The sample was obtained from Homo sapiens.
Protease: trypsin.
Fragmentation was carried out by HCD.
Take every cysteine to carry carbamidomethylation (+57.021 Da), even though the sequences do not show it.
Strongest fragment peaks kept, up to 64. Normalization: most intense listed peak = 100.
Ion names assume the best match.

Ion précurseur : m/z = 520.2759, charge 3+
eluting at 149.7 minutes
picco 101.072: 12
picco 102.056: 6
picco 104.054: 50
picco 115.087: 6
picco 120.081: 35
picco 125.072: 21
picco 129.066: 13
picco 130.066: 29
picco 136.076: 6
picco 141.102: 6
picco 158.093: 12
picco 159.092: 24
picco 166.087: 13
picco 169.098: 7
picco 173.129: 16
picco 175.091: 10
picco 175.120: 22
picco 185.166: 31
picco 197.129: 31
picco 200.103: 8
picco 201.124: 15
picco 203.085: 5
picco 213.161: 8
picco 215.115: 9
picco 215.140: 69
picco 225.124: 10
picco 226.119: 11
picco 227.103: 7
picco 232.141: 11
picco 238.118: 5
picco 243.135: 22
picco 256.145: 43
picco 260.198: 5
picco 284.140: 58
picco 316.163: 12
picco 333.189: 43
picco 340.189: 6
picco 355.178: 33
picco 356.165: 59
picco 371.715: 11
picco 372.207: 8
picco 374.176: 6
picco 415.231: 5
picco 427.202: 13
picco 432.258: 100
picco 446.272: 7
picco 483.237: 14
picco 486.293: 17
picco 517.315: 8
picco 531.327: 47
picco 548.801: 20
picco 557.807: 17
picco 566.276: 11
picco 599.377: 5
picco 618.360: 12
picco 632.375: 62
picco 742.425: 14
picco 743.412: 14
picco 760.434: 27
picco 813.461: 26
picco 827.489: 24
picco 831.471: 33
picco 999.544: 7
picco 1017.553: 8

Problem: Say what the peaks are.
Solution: y4 432.258, a2 215.140, y6 632.375, b3-H2O 356.165, internal PW 284.140, immonium M 104.054, y5 531.327, y3 333.189, internal PW-CO 256.145, internal APW 355.178, y8 831.471, y7 760.434, y8-H2O 813.461, immonium W 159.092, b2 243.135, y1 175.120, y10-H2O++ 548.801, y10++ 557.807, internal TV-CO 173.129, internal TV 201.124, y7-H2O 742.425, y7-NH3 743.412, internal PWAQ 483.237, b4-H2O 427.202, immonium Q 101.072, y1-NH3 158.093, y3-NH3 316.163, y2 232.141, y7-H2O++ 371.715, b2-H2O 225.124, internal MA-CO 175.091, y2-NH3 215.115, internal AQ 200.103, y7-NH3++ 372.207, y9 1017.553, internal AP 169.098, y9-H2O 999.544, b3 374.176, internal AP-CO 141.102, a1 102.056, internal MA 203.085, y4-NH3 415.231

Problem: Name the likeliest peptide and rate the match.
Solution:
* EIMAPWAQTVVTGR: 0.99

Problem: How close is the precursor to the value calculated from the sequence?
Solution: Calc. m/z 520.2731, error +5.5 ppm.